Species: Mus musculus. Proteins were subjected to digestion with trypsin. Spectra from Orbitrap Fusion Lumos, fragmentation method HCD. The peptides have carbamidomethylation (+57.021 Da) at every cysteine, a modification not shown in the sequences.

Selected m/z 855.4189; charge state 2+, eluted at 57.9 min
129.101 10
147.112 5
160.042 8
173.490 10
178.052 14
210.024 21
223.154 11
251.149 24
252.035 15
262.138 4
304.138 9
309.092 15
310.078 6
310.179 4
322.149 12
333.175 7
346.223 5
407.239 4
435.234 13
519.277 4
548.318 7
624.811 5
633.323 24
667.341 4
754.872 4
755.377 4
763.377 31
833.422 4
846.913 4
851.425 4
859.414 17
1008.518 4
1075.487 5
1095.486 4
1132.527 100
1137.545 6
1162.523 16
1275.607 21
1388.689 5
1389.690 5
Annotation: [(129.101, "y1-18"), (147.112, "y1"), (262.138, "y2"), (304.138, "b3-18"), (322.149, "b3"), (333.175, "y3"), (407.239, "a4"), (435.234, "b4"), (519.277, "y5"), (548.318, "b5"), (754.872, "y14-17(2+)"), (755.377, "y14-17(2+) isotope"), (763.377, "y14(2+)"), (833.422, "b8-18"), (846.913, "p-17(2+)"), (851.425, "b8"), (859.414, "y8"), (1075.487, "y10"), (1162.523, "y11"), (1275.607, "y12"), (1388.689, "y13"), (1389.690, "y13 isotope")]
Match: SPHLLSSEPNESVADK (99%)
Modifications: none | Formula: C72H116N20O28 | Error: -2.1 ppm | Matched intensity: 41% | From protein: Interferon-gamma-inducible GTPase 10 (Gm12250, Q0GUM3) | Location: 345-360 | Protein's organism: Mus musculus | Residues the ladder does not order: S1-P2, S7-E8, P9-E11, S12-V13